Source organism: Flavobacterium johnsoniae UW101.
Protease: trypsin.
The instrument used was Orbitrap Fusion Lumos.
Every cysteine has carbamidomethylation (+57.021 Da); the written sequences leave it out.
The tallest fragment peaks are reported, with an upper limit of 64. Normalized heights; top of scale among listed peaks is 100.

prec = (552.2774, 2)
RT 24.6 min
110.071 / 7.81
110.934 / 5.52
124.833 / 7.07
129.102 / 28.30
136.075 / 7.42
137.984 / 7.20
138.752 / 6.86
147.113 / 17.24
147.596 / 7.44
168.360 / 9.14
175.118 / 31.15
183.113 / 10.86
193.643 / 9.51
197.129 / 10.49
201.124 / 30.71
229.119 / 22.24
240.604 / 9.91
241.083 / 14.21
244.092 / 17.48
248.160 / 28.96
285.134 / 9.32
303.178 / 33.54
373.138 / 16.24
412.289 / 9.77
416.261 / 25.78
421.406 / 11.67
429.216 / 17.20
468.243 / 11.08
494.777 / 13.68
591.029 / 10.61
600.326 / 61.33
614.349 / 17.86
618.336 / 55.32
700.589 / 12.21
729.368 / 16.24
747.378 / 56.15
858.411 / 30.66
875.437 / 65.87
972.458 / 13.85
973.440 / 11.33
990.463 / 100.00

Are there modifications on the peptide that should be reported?
Yes, this peptide has oxidation on W5.

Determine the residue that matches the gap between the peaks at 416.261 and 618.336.
Between the peaks lies a gap of 202.075, matching tryptophan (W) with oxidation, for which the residue mass is 202.074.

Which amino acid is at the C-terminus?
Arginine, symbol R.

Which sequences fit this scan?
IDQEW[Oxidation]IQR
Confidence: 90%

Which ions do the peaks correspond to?
175.118 → y1
201.124 → a2
229.119 → b2
244.092 → internal DQ
303.178 → y2
373.138 → internal DQE
416.261 → y3
429.216 → y6-H2O^2+
600.326 → y4-H2O
618.336 → y4
729.368 → y5-H2O
747.378 → y5
858.411 → y6-NH3
875.437 → y6
972.458 → y7-H2O
973.440 → y7-NH3
990.463 → y7

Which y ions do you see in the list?
y1, y2, y3, y4, y5, y6 and y7.

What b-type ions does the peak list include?
b2.

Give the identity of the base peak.
m/z 990.463 represents y7, namely the last 7 residues (DQEWIQR), charge 1+.